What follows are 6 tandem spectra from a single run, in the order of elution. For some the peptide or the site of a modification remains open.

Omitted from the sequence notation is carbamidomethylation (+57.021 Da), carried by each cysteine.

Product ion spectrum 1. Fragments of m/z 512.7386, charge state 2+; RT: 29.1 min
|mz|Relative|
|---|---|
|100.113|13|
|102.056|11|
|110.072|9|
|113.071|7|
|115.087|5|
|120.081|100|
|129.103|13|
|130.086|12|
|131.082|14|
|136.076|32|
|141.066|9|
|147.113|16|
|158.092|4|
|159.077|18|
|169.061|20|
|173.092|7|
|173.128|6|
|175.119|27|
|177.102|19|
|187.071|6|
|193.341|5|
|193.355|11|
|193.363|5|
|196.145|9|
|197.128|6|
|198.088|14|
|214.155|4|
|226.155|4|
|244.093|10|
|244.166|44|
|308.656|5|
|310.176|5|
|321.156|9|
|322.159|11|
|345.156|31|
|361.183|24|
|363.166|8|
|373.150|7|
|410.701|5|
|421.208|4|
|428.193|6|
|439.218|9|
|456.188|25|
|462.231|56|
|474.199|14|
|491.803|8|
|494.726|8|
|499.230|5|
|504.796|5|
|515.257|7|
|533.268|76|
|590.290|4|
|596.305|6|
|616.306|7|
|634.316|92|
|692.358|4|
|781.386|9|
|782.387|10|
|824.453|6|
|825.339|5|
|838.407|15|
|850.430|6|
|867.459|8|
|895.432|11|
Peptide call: EGGFTATGQ(deam)R (confidence 0.99)
Theoretical neutral mass: 1023.4621 Da | Precursor error: +0.5 ppm | Cleavages seen: 8 of 9 | Stretches of unproven order: G8-Q9
Matched peaks: a1 at 102.056 | Imm-F at 120.081 | y1-NH3 at 158.092 | a2 at 159.077 | b2-H2O at 169.061 | internal-TA at 173.092 | y1 at 175.119 | b2 at 187.071 | b3 at 244.093 | y6-H2O++ at 308.656 | y3 at 361.183 | internal-GGFT at 363.166 | b4-H2O at 373.150 | y8-H2O++ at 410.701 | internal-FTAT at 421.208 | y4 at 462.231 | b5-H2O at 474.199 | y5-H2O at 515.257 | y5 at 533.268 | y6-H2O at 616.306 | y6 at 634.316 | y7 at 781.386 | y8 at 838.407 | y9 at 895.432

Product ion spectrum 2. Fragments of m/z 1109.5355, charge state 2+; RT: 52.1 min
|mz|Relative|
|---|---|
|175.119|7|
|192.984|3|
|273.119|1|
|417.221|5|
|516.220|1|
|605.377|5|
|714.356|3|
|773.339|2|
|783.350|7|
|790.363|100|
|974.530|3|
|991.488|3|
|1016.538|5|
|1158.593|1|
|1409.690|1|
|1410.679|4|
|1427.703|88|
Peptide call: GFMPSDRALVFVDNHDNQR (confidence 0.60)
Matched peaks: y1 at 175.119 | y3 at 417.221 | y12++ at 714.356 | b7-H2O at 773.339 | y6 at 783.350 | y12-H2O at 1409.690 | y12-NH3 at 1410.679 | y12 at 1427.703

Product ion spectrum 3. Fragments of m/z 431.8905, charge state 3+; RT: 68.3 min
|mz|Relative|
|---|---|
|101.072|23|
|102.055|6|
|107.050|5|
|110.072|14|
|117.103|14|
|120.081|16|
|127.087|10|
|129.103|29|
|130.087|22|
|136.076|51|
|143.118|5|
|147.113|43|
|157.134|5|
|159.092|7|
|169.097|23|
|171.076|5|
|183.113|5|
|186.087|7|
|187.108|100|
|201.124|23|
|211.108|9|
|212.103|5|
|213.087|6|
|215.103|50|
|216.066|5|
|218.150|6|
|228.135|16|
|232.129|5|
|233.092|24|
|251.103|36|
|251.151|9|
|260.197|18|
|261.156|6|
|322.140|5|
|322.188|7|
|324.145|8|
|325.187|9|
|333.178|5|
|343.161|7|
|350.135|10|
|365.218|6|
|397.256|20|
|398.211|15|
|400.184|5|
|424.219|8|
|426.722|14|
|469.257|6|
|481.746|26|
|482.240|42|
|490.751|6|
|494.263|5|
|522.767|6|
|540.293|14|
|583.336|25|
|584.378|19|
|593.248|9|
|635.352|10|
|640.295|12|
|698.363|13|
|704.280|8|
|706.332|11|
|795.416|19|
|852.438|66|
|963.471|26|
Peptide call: VDVQGPDWHLK (confidence 0.99)
Theoretical neutral mass: 1292.6513 Da | Precursor error: -1.3 ppm | Cleavages seen: 9 of 10 | Stretches of unproven order: V1-D2
Matched peaks: Imm-Q at 101.072 | Imm-H at 110.072 | y1-H2O at 129.103 | y1-NH3 at 130.087 | y1 at 147.113 | Imm-W at 159.092 | internal-QG at 186.087 | a2 at 187.108 | internal-PD at 213.087 | b2 at 215.103 | internal-VQ at 228.135 | internal-HL at 251.151 | y2 at 260.197 | internal-WH at 324.145 | internal-DVQ at 343.161 | y3 at 397.256 | y6++ at 398.211 | internal-DVQG at 400.184 | b4-H2O at 424.219 | y7++ at 426.722 | y8-H2O++ at 481.746 | y8-NH3++ at 482.240 | y8++ at 490.751 | y4 at 583.336 | y5 at 698.363 | y6 at 795.416 | y7 at 852.438 | y8-NH3 at 963.471

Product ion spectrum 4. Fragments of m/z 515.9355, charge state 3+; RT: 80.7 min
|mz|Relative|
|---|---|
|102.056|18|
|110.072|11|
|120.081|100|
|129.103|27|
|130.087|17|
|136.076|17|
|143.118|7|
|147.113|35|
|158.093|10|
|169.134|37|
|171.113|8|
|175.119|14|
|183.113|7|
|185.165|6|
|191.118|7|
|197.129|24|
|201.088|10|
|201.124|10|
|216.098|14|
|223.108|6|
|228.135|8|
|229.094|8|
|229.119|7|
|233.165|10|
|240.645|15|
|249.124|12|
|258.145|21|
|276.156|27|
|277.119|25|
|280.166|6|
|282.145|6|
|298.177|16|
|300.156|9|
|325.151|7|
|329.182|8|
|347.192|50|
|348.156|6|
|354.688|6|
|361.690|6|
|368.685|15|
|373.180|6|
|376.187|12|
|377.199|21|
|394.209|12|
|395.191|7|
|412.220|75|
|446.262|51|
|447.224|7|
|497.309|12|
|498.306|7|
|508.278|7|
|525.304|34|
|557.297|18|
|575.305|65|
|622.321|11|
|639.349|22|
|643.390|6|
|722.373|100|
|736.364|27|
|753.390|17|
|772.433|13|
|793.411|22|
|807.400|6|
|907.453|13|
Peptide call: PVTNLNNAFEVAEK (confidence 0.99)
Theoretical neutral mass: 1544.7835 Da | Precursor error: +0.8 ppm | Cleavages seen: 12 of 13 | Stretches of unproven order: P1-V2
Matched peaks: Imm-E at 102.056 | Imm-F at 120.081 | y1-H2O at 129.103 | y1-NH3 at 130.087 | internal-VA-CO at 143.118 | y1 at 147.113 | a2 at 169.134 | internal-VA at 171.113 | internal-VT-H2O at 183.113 | b2 at 197.129 | internal-AE at 201.088 | internal-VT at 201.124 | internal-TN at 216.098 | internal-NL at 228.135 | internal-NN at 229.094 | internal-EV at 229.119 | internal-FE-CO at 249.124 | y2-H2O at 258.145 | y2 at 276.156 | internal-FE at 277.119 | b3-H2O at 280.166 | internal-EVA-H2O at 282.145 | b3 at 298.177 | internal-EVA at 300.156 | y3-H2O at 329.182 | y3 at 347.192 | internal-AFE at 348.156 | y6++ at 361.690 | internal-FEV at 376.187 | b4-H2O at 394.209 | b4-NH3 at 395.191 | b4 at 412.220 | y4 at 446.262 | internal-AFEV at 447.224 | a5 at 497.309 | b5-NH3 at 508.278 | b5 at 525.304 | y5-H2O at 557.297 | y5 at 575.305 | b6-NH3 at 622.321 | b6 at 639.349 | y6 at 722.373 | b7-NH3 at 736.364 | b7 at 753.390 | y7 at 793.411 | b8-NH3 at 807.400 | y8 at 907.453

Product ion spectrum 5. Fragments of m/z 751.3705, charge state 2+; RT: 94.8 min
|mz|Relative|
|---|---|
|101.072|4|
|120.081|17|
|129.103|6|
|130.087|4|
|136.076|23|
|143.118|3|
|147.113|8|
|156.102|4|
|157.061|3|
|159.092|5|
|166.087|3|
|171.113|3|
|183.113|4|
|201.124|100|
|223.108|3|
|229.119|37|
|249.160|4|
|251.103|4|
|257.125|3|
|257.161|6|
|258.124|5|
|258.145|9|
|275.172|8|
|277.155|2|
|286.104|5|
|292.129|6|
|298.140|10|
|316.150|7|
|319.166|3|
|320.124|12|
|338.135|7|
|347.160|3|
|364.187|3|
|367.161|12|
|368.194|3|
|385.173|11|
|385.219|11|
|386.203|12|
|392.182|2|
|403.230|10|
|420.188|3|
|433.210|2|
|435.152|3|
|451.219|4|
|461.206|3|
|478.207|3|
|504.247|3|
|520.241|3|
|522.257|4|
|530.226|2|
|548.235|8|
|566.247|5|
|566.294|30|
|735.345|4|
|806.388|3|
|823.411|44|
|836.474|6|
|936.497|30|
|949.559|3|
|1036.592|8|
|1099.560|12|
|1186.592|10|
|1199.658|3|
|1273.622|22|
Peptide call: (ac)-SVSSYLAWYQQK (confidence 0.99)
Theoretical neutral mass: 1500.7249 Da | Precursor error: +1.0 ppm | Cleavages seen: 9 of 11 | Stretches of unproven order: S1-V2, A7-W8
Matched peaks: Imm-Q at 101.072 | y1-H2O at 129.103 | y1-NH3 at 130.087 | Imm-Y at 136.076 | y1 at 147.113 | Imm-W at 159.092 | a2 at 201.124 | internal-SY-CO at 223.108 | b2 at 229.119 | internal-YL-CO at 249.160 | internal-SY at 251.103 | internal-QQ at 257.125 | y2-H2O at 257.161 | internal-AW at 258.124 | y2-NH3 at 258.145 | y2 at 275.172 | internal-YL at 277.155 | internal-YQ at 292.129 | b3-H2O at 298.140 | b3 at 316.150 | internal-SSY-H2O at 320.124 | internal-SSY at 338.135 | internal-SYL at 364.187 | b4-H2O at 385.173 | y3-H2O at 385.219 | y3-NH3 at 386.203 | y3 at 403.230 | internal-YQQ at 420.188 | internal-SSYL at 451.219 | internal-WYQ at 478.207 | b5-H2O at 548.235 | b5 at 566.247 | y4 at 566.294 | y5-NH3 at 735.345 | y6-NH3 at 806.388 | y6 at 823.411 | y7 at 936.497 | y8 at 1099.560 | y9 at 1186.592 | y10 at 1273.622

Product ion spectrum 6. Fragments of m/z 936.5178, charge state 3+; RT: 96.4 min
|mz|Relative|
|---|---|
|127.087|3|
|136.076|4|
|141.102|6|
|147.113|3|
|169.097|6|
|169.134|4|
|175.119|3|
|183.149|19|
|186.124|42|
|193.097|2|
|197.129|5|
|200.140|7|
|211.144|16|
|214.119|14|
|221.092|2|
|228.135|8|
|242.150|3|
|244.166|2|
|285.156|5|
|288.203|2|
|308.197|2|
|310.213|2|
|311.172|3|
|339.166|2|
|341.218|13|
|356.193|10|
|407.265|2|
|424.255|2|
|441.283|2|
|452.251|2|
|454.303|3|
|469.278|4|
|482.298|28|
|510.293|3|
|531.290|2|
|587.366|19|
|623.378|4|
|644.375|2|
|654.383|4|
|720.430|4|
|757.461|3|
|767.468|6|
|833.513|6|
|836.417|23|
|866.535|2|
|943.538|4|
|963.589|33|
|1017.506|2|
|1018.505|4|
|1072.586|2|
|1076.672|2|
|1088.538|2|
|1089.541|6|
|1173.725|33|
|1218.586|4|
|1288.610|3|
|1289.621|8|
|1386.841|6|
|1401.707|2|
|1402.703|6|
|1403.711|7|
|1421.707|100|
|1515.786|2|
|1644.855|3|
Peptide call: CKVQHPNGNKEKNVPLPVIAELPPK selected as M+1 (confidence 0.80); or CKVQHPN(deam)GNKEKNVPLPVIAELPPK (confidence 0.05)
Matched peaks under the best match: y1 at 147.113 | y2 at 244.166 | internal-PLP at 308.197 | internal-VPL at 310.213 | internal-NVP at 311.172 | y3 at 341.218 | internal-VPLP at 407.265 | internal-NVPL at 424.255 | y4 at 454.303 | y9++ at 482.298 | internal-PVIAE at 510.293 | y11++ at 587.366 | internal-PVIAEL at 623.378 | y6 at 654.383 | y7 at 767.468 | y8 at 866.535 | y9 at 963.589 | y10 at 1076.672 | y11 at 1173.725 | y13 at 1386.841 | b12-H2O at 1402.703 | b12-H2O M+1 at 1403.711

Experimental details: The sample under study is from Homo sapiens. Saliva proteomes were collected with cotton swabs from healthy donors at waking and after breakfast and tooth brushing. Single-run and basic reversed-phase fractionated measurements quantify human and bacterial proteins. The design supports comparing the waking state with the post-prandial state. Recorded for this sample: material: saliva; clinical group: healthy; fraction: 3. The data were collected using HCD fragmentation.